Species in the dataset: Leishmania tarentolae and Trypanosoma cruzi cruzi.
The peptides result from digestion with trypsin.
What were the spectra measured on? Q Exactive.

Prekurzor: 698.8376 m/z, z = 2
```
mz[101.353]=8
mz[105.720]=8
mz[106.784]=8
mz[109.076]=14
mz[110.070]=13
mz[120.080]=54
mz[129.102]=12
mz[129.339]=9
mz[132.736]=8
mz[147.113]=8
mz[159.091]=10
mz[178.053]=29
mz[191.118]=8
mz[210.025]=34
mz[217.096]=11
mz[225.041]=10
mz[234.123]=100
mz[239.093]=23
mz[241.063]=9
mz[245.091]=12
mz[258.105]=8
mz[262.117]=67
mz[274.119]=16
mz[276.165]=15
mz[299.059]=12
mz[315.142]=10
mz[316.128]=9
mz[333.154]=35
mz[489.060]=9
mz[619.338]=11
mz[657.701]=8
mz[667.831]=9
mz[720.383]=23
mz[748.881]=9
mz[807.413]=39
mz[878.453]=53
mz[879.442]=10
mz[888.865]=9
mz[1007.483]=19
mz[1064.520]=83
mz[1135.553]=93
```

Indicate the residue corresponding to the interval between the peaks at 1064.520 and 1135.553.
The residue mass of alanine (A) is 71.037, which matches the gap of 71.033.

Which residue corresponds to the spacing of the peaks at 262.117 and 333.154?
For a gap of 71.037, the match is alanine (A), with residue mass 71.037.

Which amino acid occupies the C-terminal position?
R (arginine).

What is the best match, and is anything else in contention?
NFAGEASTTLETR
Reliability: very strong

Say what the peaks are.
| m/z | ion |
|---|---|
| 234.123 | a2 |
| 1135.553 | y11 |
| 1064.520 | y10 |
| 262.117 | b2 |
| 120.080 | F immonium |
| 878.453 | y8 |
| 807.413 | y7 |
| 333.154 | b3 |
| 720.383 | y6 |
| 276.165 | y2 |
| 245.091 | b2-NH3 |
| 619.338 | y5 |
| 315.142 | b3-H2O |
| 316.128 | b3-NH3 |
| 258.105 | AGE internal |

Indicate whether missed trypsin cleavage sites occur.
None were missed.